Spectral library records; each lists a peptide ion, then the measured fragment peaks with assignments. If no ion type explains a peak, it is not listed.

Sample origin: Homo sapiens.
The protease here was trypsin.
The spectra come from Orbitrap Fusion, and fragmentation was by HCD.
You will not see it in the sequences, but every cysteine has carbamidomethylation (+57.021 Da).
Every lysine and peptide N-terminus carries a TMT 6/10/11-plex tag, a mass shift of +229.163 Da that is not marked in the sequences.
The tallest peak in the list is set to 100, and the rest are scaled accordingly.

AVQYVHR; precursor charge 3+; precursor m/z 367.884
[101.0709,14] <immonium Q>
[110.0712,52] <immonium H>
[112.0868,5] <immonium R-NH3>
[136.0756,74] <immonium Y>
[156.5925,11] <y2++>
[157.1084,5] <y1-H2O>
[158.0924,10] <y1-NH3>
[175.1189,67] <y1>
[230.1700,43] <cleaved tag>
[237.1344,10] <int VH>
[273.2122,31] <a1>
[294.1668,8] <y2-H2O>
[295.1512,20] <y2-NH3>
[301.2070,100] <b1>
[312.1775,54] <y2>
[372.2804,24] <a2>
[394.2186,5] <y3-NH3>
[400.1976,3] <int YVH>
[400.2753,88] <b2>
[411.2459,46] <y3>
[500.3391,10] <a3>
[511.3090,4] <b3-NH3>
[528.3340,54] <b3>
[574.3093,29] <y4>
[663.4030,5] <a4>
[674.3740,5] <b4-NH3>
[685.3420,12] <y5-NH3>
[691.3983,8] <b4>
[702.3683,4] <y5>
Probability correct: 0.99

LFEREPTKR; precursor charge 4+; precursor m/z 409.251
[102.0549,25] <immonium E>
[112.0870,20] <immonium R-NH3>
[120.0808,49] <immonium F>
[158.0924,19] <y1-NH3>
[175.1189,100] <y1>
[230.1701,63] <cleaved tag>
[315.2594,15] <a1>
[339.2113,18] <y6+++>
[343.2539,65] <b1>
[365.7421,91] <y4++>
[388.2367,37] <b4++>
[421.2591,11] <y5-H2O++>
[430.2617,18] <y5++>
[431.2464,9] <y8+++>
[452.7578,31] <b5++>
[462.3274,7] <a2>
[490.3227,49] <b2>
[499.8003,18] <y6-NH3++>
[515.3500,10] <y2-NH3>
[564.3215,19] <y7-NH3++>
[591.3703,10] <a3>
[619.3657,25] <b3>
[637.8565,25] <y8-NH3++>
[758.4404,16] <b4-NH3>
[887.4818,8] <b5-NH3>
Probability correct: 0.99

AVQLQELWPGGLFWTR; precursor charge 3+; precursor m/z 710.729
[101.0708,3] <immonium Q>
[120.0806,2] <immonium F>
[155.0815,3] <int PG>
[159.0916,33] <immonium W>
[175.1190,4] <y1>
[212.1030,3] <int PGG>
[230.1699,7] <cleaved tag>
[242.1498,4] <int QL>
[258.1081,6] <int QE>
[276.1678,2] <y2>
[301.2079,3] <b1>
[325.1875,3] <int PGGL>
[400.2750,6] <b2>
[445.2209,2] <y3-NH3>
[462.2458,3] <y3>
[467.2490,9] <y8++>
[472.2552,2] <int PGGLF>
[528.3342,31] <b3>
[609.3143,6] <y4>
[613.4254,2] <a4>
[641.4186,21] <b4>
[722.3990,2] <y5>
[741.4852,2] <a5>
[769.4769,14] <b5>
[779.4209,6] <y6>
[836.4418,17] <y7>
[870.5251,4] <a6>
[898.5203,48] <b6>
[916.4672,4] <y8-NH3>
[933.4944,100] <y8>
[983.6146,5] <a7>
[1011.6039,34] <b7>
[1119.5719,16] <y9>
[1197.6805,3] <b8>
[1232.6577,3] <y10>
[1361.7026,2] <y11>
[1362.6979,2] <y11 13C>
Probability correct: 0.99

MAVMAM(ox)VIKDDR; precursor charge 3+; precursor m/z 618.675
[175.1190,15] <y1>
[230.1702,18] <cleaved tag>
[290.1458,22] <y2>
[361.2110,3] <b1>
[432.2469,3] <b2>
[531.3183,5] <b3>
[597.3408,100] <precursor-CH4SO+++>
[612.6739,2] <precursor-H2O+++>
[662.3582,5] <b4>
[733.3948,4] <b5>
[782.9384,8] <b10++>
[840.4498,4] <b11++>
[915.5037,2] <b7-CH4SO>
Probability correct: 0.99

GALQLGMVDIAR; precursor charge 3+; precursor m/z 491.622
[175.1190,68] <y1>
[230.1702,35] <cleaved tag>
[358.2289,39] <b2>
[359.2403,29] <y3>
[443.3190,14] <a3>
[471.3129,100] <b3>
[474.2661,35] <y4>
[573.3336,41] <y5>
[599.3719,94] <b4>
[704.3763,29] <y6>
[761.3979,95] <y7>
[769.4787,34] <b6>
[874.4831,23] <y8>
Probability correct: 0.99

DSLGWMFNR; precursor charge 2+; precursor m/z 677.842
[104.0526,9] <immonium M>
[112.0868,10] <immonium R-NH3>
[120.0808,75] <immonium F>
[159.0915,15] <immonium W>
[175.1190,58] <y1>
[230.1701,100] <cleaved tag>
[272.1349,21] <y2-NH3>
[345.1967,38] <b1>
[419.2043,11] <y3-NH3>
[432.2298,17] <b2>
[545.3124,18] <b3>
[550.2442,9] <y4-NH3>
[602.3358,45] <b4>
[668.8409,17] <precursor-H2O++>
[669.3333,28] <precursor-NH3++>
[753.3515,14] <y5>
[760.4246,23] <a5>
[788.4146,61] <b5>
[810.3708,21] <y6>
[919.4561,64] <b6>
[923.4548,17] <y7>
[1010.4882,53] <y8>
[1066.5226,12] <b7>
[1180.5630,24] <b8>
Probability correct: 0.99